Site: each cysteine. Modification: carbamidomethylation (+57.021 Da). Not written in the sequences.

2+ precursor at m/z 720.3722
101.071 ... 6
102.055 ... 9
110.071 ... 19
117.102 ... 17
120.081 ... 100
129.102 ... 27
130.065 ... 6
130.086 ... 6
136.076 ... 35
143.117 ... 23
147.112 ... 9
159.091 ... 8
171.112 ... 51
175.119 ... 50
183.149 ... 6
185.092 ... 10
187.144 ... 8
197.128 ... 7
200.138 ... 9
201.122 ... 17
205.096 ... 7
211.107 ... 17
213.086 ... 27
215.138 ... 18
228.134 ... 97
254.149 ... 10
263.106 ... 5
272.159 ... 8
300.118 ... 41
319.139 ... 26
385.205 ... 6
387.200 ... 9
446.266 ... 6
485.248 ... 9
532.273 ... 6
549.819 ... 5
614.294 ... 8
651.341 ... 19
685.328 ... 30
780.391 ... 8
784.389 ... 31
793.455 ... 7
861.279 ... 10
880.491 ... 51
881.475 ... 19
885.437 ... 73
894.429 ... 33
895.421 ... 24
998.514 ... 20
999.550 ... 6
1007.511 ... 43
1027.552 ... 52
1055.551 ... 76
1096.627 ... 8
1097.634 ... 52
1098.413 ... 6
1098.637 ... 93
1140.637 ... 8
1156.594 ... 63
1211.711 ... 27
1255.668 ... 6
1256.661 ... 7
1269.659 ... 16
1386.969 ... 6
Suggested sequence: SPDLFSFTVTGLR (90%)
Precursor error: -11.0 ppm | Matched intensity: 25% | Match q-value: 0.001 | Measured neutral mass: 1438.730 Da
Fragment ions: 120.081 imm. F; 175.119 y1; 185.092 b2; 254.149 internal TGL-H2O; 272.159 internal TGL; 300.118 b3; 446.266 y4; 793.455 y7; 880.491 y8; 895.421 b8; 1027.552 y9; 1140.637 y10; 1255.668 y11; 1256.661 y11 M+1
Probable second peptide in the scan: VALTGLTVAEYFR [z=2] - 171.112 b2; 485.248 y3; 614.294 y4; 685.328 y5; 1055.551 y9; 1156.594 y10

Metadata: Organism of origin: Mytilus edulis. The sample: material: digestive gland mitochondria; extract: phosphoprotein enrichment; treatment: normoxic control. Enzyme used for proteolysis: trypsin. Spectra were acquired on Q Exactive.